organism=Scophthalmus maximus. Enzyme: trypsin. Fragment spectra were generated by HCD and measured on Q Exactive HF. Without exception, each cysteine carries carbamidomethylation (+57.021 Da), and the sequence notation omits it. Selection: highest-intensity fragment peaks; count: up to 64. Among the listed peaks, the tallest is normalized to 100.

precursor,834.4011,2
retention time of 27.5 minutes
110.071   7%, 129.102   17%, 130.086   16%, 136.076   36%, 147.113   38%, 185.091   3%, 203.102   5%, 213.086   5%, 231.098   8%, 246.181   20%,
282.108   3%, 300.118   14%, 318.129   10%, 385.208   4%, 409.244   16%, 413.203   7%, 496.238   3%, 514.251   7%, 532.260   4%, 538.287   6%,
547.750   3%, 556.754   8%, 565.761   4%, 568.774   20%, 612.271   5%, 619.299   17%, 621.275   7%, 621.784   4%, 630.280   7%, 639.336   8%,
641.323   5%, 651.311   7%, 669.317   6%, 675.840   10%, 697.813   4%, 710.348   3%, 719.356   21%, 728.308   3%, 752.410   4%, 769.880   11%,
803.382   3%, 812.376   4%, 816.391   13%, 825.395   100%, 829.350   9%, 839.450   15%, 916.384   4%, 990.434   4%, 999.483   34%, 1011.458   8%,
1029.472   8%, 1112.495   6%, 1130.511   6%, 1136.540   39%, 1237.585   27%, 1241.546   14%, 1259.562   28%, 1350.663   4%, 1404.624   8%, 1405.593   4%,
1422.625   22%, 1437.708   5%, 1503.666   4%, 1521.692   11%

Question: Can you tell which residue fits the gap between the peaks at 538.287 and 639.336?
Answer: A gap of 101.049 fits threonine (T), residue mass 101.048.

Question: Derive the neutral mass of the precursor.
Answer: Using (m/z − 1.00728) × 2, the mass is 1666.788 Da.

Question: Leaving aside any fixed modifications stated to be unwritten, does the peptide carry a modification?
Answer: Modifications to report: none.

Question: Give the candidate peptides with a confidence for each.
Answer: ETSLTHCSLTEYVK, probability 99%

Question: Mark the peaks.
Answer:
110.071: immonium H
129.102: y1-H2O
130.086: y1-NH3
136.076: immonium Y
147.113: y1
203.102: a2
213.086: b2-H2O
231.098: b2
246.181: y2
300.118: b3-H2O
318.129: b3
409.244: y3
413.203: b4-H2O
514.251: b5-H2O
532.260: b5
538.287: y4
556.754: b10-H2O²⁺
565.761: b10²⁺
568.774: y9²⁺
619.299: y10²⁺
621.275: b11-H2O²⁺
630.280: b11²⁺
639.336: y5
641.323: a6
651.311: b6-H2O
669.317: b6
675.840: y11²⁺
710.348: y12-H2O²⁺
719.356: y12²⁺
769.880: y13²⁺
825.395: p-H2O²⁺
829.350: b7
839.450: y7
916.384: b8
999.483: y8
1011.458: b9-H2O
1029.472: b9
1112.495: b10-H2O
1130.511: b10
1136.540: y9
1237.585: y10
1241.546: b11-H2O
1259.562: b11
1350.663: y11
1404.624: b12-H2O
1422.625: b12
1437.708: y12
1503.666: b13-H2O
1521.692: b13